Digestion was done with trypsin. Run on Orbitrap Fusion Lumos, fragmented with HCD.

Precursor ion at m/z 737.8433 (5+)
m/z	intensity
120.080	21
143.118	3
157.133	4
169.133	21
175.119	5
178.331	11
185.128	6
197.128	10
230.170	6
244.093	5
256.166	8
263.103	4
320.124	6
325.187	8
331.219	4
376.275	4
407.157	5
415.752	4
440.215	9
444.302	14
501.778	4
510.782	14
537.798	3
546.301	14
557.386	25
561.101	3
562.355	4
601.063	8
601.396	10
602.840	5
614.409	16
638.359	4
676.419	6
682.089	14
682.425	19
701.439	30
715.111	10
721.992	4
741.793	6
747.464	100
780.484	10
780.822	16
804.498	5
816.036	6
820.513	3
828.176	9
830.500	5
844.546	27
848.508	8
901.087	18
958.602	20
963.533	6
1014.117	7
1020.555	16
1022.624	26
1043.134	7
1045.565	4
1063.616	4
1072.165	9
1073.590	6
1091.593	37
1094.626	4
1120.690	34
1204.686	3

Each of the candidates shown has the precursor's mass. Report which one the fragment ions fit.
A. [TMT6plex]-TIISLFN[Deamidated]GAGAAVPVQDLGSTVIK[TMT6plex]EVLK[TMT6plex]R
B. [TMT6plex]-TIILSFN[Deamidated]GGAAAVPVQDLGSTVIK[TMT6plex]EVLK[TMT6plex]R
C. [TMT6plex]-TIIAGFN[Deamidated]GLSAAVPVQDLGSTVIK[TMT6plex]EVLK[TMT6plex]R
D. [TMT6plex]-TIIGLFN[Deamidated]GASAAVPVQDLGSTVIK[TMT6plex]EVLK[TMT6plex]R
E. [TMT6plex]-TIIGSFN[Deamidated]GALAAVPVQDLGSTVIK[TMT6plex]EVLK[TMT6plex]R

E, sequence [TMT6plex]-TIIGSFN[Deamidated]GALAAVPVQDLGSTVIK[TMT6plex]EVLK[TMT6plex]R. Match counts for b and y ions: 18 for A, 18 for B, 18 for C, 19 for D and 24 for E.

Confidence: confident, 99%
Peaks accounted for:
| m/z | ion |
|---|---|
| 747.464 | y16+++ |
| 1091.593 | b9 |
| 1120.690 | y16++ |
| 701.439 | b5 |
| 844.546 | y11++ |
| 1022.624 | y14++ |
| 557.386 | b3 |
| 120.080 | imm F |
| 169.133 | int(VP-CO) |
| 958.602 | y13++ |
| 682.425 | y14+++ isotope |
| 901.087 | y12++ |
| 1020.555 | b8 |
| 614.409 | b4 |
| 780.822 | y17+++ isotope |
| 682.089 | y14+++ |
| 444.302 | b2 |
| 601.396 | y12+++ isotope |
| 780.484 | y17+++ |
| 715.111 | y15+++ |
| 197.128 | int(VP) |
| 440.215 | int(PVQD) |
| 1072.165 | y15++ |
| 256.166 | int(ALA) |
| 325.187 | int(PVQ) |
| 848.508 | b6 |
| 601.063 | y12+++ |
| 1014.117 | y14-NH3++ |
| 320.124 | int(FN[Deamidated]G) |
| 185.128 | int(AL) |
| 963.533 | b7 |
| 816.036 | y10++ |
| 1073.590 | b9-H2O |
| 230.170 | tag ion |
| 830.500 | b6-H2O |
| 244.093 | int(QD) |
| 175.119 | y1 |
| 407.157 | int(GSFN[Deamidated]) |
| 263.103 | int(FN[Deamidated]) |
| 157.133 | int(AL-CO) |
| 331.219 | b1 |
| 721.992 | y8++ |
| 820.513 | a6 |
| 1204.686 | b10 |